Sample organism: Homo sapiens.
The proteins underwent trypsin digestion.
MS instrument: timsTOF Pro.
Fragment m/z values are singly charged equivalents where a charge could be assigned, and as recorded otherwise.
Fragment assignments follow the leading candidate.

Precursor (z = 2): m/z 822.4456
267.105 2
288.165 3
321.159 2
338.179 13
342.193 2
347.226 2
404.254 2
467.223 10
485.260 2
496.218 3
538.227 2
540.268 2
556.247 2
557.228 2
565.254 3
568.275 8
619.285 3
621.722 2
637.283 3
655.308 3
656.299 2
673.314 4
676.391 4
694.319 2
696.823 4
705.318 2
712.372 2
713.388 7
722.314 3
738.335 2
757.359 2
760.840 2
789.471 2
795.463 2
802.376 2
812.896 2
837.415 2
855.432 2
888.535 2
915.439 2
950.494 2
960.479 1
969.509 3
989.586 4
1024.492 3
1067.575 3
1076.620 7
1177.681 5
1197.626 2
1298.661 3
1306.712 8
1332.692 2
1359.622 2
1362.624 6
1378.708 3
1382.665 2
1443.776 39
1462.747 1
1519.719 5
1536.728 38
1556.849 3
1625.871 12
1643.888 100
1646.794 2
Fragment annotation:
m/z 347.226: y3 +VTK
m/z 676.391: y6 +VET
m/z 789.471: y7 +L
m/z 888.535: y8 +V
m/z 989.586: y9 +T
m/z 1076.620: y10 +S
m/z 1177.681: y11 +T
m/z 1306.712: y12 +E
m/z 1443.776: y13 +H
m/z 1556.849: y14 +L
m/z 338.179: b3 +SLH
m/z 467.223: b4 +E
m/z 568.275: b5 +T
m/z 655.308: b6 +S
m/z 855.432: b8 +TV
m/z 1067.575: b10 +LV
m/z 713.388: y13-H2O(2+)
m/z 637.283: b6-H2O
m/z 738.335: b7-H2O
m/z 837.415: b8-H2O
m/z 950.494: b9-H2O
m/z 1378.708: b13-H2O
m/z 1643.888: parent
Proposed peptide: SLHETSTVLVETVTK
Probability correct: 0.99
Mods: none
Calculated mass: 1642.8778 Da
Mass error: -0.7 ppm
Cleavages seen: 11 of 14
Protein: Filamin-C (FLNC, Q14315)
Species: Homo sapiens
Specificity: one end was not made by the enzyme